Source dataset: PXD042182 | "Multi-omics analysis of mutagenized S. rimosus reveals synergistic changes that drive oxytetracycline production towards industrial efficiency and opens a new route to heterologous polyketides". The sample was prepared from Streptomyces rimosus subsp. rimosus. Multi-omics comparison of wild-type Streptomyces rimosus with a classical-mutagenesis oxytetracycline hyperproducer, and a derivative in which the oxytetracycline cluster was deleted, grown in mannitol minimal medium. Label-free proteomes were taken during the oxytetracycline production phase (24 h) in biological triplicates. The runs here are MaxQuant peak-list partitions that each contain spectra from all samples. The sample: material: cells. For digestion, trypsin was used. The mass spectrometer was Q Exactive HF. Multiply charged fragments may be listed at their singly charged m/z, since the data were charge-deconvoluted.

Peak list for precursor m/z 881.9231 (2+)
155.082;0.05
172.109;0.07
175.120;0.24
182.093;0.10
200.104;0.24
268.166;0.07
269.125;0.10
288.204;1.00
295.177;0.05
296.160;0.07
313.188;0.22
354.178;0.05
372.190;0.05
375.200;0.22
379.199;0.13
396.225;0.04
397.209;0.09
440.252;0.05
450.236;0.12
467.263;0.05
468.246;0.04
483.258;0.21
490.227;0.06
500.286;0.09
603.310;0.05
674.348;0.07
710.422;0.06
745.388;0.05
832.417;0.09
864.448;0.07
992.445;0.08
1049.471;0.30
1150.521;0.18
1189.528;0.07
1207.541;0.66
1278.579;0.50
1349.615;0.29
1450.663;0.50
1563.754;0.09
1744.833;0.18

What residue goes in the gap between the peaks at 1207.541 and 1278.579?
The two peaks differ by 71.038; this matches alanine (A), residue mass 71.037.

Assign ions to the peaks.
y1 +R: 175.120
y3 +AE: 375.200
y4 +D: 490.227
y5 +L: 603.310
y6 +A: 674.348
y7 +A: 745.388
y8 +S: 832.417
y9 +C(+57.02): 992.445
y10 +G: 1049.471
y11 +T: 1150.521
y12 +G: 1207.541
y13 +A: 1278.579
y14 +A: 1349.615
y15 +T: 1450.663
y16 +I: 1563.754
b2 +QA: 200.104
b3 +I: 313.188
y12-H2O: 1189.528
b2-H2O: 182.093
b3-H2O: 295.177
b3-NH3: 296.160
b4-H2O: 396.225
b4-NH3: 397.209
b5-H2O: 467.263
b5-NH3: 468.246
a2: 172.109

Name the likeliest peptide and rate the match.
QAITAAGTGC(+57.02)SAALDAER
Est. probability: 0.99